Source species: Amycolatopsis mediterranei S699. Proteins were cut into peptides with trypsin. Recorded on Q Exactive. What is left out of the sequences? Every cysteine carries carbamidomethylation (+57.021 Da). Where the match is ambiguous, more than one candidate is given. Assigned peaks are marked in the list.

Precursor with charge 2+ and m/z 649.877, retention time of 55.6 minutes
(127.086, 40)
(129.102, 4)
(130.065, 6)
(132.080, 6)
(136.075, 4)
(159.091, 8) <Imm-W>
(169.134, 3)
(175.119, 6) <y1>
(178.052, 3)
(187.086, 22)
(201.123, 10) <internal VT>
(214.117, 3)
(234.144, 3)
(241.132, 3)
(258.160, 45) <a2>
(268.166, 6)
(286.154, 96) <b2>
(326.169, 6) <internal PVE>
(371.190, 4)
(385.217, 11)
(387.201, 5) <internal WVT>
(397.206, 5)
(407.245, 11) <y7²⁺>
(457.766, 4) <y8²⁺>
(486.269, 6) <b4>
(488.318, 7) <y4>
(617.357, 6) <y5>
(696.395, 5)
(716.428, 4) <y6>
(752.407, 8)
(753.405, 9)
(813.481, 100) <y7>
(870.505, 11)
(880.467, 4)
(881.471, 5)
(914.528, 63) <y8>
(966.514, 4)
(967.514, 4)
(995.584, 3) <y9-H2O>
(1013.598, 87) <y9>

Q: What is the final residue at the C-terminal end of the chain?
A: Arginine, i.e. R.

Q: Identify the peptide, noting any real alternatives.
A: VWVTPVETVIR (0.99)

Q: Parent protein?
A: Nitrogen regulatory protein P-II (RAM_09850, A0A9R0NTP1), residues 91 to 101.

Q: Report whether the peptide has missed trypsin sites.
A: None present.

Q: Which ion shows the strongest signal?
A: Identity of m/z 813.481: y7 - the last 7 residues (PVETVIR), charge 1+.

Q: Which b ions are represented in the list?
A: b2 and b4.